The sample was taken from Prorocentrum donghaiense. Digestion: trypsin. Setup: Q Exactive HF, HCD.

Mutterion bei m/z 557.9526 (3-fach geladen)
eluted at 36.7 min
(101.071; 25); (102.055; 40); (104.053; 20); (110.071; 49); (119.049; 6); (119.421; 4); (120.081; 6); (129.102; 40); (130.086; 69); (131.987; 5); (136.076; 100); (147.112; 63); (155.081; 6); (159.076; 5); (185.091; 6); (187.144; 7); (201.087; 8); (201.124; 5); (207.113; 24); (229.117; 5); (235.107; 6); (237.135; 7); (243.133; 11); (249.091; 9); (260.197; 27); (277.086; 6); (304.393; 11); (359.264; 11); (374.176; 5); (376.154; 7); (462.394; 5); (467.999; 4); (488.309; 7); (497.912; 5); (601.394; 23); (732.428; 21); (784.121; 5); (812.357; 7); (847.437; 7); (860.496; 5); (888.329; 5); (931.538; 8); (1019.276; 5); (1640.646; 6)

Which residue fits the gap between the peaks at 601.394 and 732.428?
The gap equals 131.034 and corresponds to methionine (M), which has a residue mass of 131.040.

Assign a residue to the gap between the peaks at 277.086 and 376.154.
The distance between the peaks is 99.068, which fits the residue mass of valine (V), 99.068.

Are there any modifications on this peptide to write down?
Yes; oxidation on M1.

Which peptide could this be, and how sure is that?
M[Oxidation]EVVHEAQMLEVLK
Assignment confidence: almost certain, 99%
Also possible: -

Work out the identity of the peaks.
147.11 = y1 | 260.20 = y2 | 359.26 = y3 | 488.31 = y4 | 601.39 = y5 | 732.43 = y6 | 860.50 = y7 | 931.54 = y8 | 277.09 = b2 | 376.15 = b3 | 812.36 = b7 | 129.10 = y1-H2O | 130.09 = y1-NH3 | 249.09 = a2 | 201.09 = internal EA | 201.12 = internal EV-CO | 229.12 = internal EV | 237.14 = internal VH | 243.13 = internal LE | 374.18 = internal MLE | 101.07 = Q immonium | 102.06 = E immonium | 104.05 = M immonium | 110.07 = H immonium

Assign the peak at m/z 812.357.
m/z 812.357 is b7: the first 7 residues (MEVVHEA), charge 1+.

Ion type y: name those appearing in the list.
y1, y2, y3, y4, y5, y6, y7 and y8.

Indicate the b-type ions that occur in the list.
b2, b3 and b7.

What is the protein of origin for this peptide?
Phosphoglycerate dehydrogenase (PCOR1329_LOCUS42855, A0ABN9TVY6, Prorocentrum cordatum), residues 232 to 245.